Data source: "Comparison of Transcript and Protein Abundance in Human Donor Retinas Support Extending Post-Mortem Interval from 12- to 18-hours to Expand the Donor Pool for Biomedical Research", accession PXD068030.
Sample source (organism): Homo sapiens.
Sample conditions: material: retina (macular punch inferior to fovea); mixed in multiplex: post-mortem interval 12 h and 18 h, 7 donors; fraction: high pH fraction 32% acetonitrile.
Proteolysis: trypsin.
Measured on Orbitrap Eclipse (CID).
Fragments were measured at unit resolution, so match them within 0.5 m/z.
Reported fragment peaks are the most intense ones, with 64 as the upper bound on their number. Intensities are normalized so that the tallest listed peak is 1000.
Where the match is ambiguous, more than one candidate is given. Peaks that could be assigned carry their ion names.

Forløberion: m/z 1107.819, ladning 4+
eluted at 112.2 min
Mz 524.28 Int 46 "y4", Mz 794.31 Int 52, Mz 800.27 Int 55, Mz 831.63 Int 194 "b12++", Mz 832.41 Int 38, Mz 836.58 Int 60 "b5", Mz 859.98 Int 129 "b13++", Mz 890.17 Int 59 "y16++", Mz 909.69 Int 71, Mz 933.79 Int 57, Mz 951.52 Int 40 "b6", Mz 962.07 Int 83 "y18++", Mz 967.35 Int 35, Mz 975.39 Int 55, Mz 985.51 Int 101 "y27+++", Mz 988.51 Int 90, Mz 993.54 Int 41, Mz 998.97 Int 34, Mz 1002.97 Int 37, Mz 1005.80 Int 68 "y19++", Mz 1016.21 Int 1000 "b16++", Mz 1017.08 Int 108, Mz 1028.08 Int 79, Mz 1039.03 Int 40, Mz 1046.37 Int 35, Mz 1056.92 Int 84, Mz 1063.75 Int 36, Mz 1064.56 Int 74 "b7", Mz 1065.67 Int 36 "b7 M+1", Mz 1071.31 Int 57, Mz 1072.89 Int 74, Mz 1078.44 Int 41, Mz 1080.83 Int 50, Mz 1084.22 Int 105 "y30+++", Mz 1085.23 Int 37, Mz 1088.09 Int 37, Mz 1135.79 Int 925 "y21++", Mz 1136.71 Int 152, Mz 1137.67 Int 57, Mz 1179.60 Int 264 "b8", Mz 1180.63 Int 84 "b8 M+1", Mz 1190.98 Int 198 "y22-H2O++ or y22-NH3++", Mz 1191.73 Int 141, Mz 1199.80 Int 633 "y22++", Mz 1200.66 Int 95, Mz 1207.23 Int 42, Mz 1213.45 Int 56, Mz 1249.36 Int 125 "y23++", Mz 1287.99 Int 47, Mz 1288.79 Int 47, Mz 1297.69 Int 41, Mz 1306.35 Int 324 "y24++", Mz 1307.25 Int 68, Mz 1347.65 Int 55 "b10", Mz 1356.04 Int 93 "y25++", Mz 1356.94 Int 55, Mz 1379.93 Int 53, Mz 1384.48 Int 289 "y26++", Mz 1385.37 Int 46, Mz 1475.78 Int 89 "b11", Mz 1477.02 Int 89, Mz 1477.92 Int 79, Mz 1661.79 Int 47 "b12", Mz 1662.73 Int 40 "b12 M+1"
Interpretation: (tmtpro)-ALEAFDLDPAQWGVNVQPYSGSPANLAVYTALLQPHDR (90%)
Elemental formula: C195[13C]7H304N50[15N]2O60
Explained intensity: 69%
Bonds covered: 16 of 37
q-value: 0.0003
Taxon: Homo sapiens
Neutral mass: 4427.247 Da